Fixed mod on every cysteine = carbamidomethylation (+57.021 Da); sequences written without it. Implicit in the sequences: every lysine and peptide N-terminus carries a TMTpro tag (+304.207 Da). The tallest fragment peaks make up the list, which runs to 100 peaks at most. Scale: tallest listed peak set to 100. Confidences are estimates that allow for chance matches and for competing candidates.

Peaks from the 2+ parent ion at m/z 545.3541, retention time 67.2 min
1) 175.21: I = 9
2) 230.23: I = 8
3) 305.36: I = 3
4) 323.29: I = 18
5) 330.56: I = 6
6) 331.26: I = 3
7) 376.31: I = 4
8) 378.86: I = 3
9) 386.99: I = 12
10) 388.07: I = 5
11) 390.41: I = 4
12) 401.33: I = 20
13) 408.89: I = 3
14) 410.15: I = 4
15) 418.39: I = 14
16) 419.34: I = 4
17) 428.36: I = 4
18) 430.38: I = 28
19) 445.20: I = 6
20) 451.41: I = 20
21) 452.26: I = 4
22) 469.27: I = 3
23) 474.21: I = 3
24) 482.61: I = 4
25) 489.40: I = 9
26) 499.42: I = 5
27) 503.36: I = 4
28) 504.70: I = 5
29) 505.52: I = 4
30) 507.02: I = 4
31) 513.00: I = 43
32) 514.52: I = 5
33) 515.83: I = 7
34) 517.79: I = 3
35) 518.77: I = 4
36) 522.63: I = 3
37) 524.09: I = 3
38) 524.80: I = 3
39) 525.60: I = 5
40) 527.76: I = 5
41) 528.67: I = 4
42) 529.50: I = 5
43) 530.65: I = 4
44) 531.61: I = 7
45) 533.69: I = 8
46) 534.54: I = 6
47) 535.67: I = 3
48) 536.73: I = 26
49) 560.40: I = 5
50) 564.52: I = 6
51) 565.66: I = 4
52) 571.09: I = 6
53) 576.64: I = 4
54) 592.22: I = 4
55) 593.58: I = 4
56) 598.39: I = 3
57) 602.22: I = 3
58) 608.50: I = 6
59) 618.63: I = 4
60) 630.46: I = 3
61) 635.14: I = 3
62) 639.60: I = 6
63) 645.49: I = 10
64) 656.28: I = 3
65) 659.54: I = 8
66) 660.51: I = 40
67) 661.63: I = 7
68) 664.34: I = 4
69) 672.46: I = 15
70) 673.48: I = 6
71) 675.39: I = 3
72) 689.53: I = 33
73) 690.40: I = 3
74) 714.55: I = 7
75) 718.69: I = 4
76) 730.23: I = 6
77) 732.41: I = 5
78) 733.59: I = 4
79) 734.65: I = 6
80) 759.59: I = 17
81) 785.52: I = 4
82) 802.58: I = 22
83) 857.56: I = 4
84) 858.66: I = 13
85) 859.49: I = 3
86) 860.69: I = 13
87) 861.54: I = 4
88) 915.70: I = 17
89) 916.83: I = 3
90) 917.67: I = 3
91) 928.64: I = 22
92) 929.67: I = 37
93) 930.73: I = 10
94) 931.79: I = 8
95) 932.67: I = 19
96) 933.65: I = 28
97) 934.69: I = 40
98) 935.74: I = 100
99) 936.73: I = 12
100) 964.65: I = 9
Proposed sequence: ILEVVGR [95%]
Modified residues: only the fixed ones | Formula: C43[13C]7H89N11[15N]2O13 | Theoretical neutral mass: 1088.6878 Da | Error: +5.3 ppm | Protein's organism: Homo sapiens
Ions assigned: [(175.21, "y1"), (331.26, "y3"), (390.41, "a1"), (418.39, "b1"), (419.34, "b1 iso1"), (430.38, "y4"), (536.73, "precursor-H2O^2"), (660.51, "b3"), (661.63, "b3 iso1"), (672.46, "y6"), (673.48, "y6 iso1"), (759.59, "b4"), (858.66, "b5"), (859.49, "b5 iso1"), (915.70, "b6"), (916.83, "b6 iso1")]

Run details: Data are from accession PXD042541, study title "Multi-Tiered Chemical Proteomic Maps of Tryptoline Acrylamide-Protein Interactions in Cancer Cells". The sample analysed here came from Homo sapiens. Digestion enzyme: trypsin. The peptide ions were fragmented by CID. MS2 resolution: low (0.5 m/z tolerance).